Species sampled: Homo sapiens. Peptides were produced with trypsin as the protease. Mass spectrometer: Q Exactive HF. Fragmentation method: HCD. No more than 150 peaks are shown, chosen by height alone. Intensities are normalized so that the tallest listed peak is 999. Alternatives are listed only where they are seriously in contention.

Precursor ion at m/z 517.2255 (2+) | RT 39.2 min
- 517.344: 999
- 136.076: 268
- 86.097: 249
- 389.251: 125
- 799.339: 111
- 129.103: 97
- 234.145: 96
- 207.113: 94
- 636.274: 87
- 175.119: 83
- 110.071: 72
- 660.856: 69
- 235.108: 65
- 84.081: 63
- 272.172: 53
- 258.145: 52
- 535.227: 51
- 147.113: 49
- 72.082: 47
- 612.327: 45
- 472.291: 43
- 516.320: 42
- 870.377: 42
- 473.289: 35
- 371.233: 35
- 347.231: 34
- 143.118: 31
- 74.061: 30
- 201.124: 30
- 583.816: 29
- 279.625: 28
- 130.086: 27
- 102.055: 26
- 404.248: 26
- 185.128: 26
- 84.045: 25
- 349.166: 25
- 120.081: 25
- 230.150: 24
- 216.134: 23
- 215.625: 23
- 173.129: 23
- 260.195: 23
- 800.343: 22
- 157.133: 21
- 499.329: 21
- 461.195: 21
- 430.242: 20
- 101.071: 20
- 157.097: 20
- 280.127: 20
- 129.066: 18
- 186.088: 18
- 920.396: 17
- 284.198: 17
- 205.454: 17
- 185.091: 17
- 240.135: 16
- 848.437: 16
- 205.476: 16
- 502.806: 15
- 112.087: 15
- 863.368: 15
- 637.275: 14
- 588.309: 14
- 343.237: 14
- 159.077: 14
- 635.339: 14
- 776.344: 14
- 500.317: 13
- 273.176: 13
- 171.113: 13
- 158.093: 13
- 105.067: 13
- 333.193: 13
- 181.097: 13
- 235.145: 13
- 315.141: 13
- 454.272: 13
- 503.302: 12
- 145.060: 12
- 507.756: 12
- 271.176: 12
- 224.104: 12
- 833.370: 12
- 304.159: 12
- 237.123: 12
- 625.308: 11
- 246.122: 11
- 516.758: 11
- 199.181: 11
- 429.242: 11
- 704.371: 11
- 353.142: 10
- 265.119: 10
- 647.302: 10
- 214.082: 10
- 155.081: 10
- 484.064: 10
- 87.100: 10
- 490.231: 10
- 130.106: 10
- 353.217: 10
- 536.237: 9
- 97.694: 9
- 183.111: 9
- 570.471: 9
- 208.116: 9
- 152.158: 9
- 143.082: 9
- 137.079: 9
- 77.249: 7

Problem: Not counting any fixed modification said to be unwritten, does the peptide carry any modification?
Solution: Yes, the peptide bears propionamide on C7.

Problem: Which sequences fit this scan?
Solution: YAYTGEC[Propionamide]R [90%]

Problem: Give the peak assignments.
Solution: 74.061 is imm(T), 84.045 is imm(E-H2O), 102.055 is imm(E), 112.087 is imm(R-NH3), 136.076 is imm(Y), 137.079 is imm(Y) iso1, 158.093 is y(1)-NH3, 175.119 is y(1), 207.113 is a(2), 208.116 is a(2) iso1, 235.108 is b(2), 349.166 is y(2), 535.227 is y(4), 636.274 is y(5), 637.275 is y(5) iso1, 799.339 is y(6), 800.343 is y(6) iso1, 870.377 is y(7)

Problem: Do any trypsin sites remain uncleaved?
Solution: No missed sites.

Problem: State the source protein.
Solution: DNA-directed RNA polymerase II subunit RPB2 (POLR2B, P30876), residues 215 to 222.

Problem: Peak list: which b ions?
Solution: b2.

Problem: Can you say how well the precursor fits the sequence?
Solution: With a calculated m/z of 517.2240, the error comes to +2.9 ppm.